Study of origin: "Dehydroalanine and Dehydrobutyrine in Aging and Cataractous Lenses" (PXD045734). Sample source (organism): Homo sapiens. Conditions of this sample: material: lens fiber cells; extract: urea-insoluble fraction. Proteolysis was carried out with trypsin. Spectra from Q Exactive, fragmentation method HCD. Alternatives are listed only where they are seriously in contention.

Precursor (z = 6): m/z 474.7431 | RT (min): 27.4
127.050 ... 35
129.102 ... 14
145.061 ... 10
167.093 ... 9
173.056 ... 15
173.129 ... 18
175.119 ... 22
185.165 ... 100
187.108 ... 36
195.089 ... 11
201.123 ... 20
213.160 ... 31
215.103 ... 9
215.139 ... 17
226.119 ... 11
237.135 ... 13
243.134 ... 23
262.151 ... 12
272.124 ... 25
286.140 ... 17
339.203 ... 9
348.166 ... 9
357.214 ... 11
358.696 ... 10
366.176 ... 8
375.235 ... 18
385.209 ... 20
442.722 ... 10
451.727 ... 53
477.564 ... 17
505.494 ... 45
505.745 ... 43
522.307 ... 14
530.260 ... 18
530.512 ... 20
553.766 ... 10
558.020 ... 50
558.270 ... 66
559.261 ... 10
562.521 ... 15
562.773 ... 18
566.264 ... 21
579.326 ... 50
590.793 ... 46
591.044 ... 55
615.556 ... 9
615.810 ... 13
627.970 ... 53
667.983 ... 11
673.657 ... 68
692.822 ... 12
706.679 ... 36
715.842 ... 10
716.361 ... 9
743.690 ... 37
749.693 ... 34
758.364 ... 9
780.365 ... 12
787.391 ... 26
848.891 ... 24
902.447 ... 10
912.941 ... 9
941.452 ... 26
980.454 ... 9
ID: VLGDVIEVHGKHEERQDEH(+57.02)GFISR
Confidence: 40%
Runners-up: VLGDVIEVHGKHEERQDE(+57.02)HGFISR (confidence 30%)
Measured neutral mass: 2842.415 Da
Fragment matches under the best match: 145.06 is internal-GD-CO | 167.09 is internal-HG-CO | 173.06 is internal-GD | 173.13 is internal-IS-CO | 175.12 is y1 | 185.17 is a2 | 187.11 is internal-DV-CO | 195.09 is internal-HG | 201.12 is internal-IS | 213.16 is b2 | 215.10 is internal-DV | 215.14 is internal-IE-CO | 237.14 is internal-VH | 243.13 is internal-IE | 262.15 is y2 | 272.12 is internal-GDV | 286.14 is internal-LGD | 348.17 is internal-EVH-H2O | 357.21 is a4 | 366.18 is internal-EVH | 375.24 is y3 | 385.21 is b4 | 442.72 is y7-H2O^2 | 451.73 is y7^2 | 477.56 is y11^3 | 522.31 is y4 | 566.26 is y13^3 | 579.33 is y5 | 627.97 is y15^3 | 673.66 is y16^3 | 706.68 is y17^3 | 715.84 is y11^2 | 749.69 is y18^3 | 780.37 is y12^2 | 787.39 is y19^3 | 848.89 is y13^2 | 902.45 is y7 | 912.94 is y14^2 | 941.45 is y15^2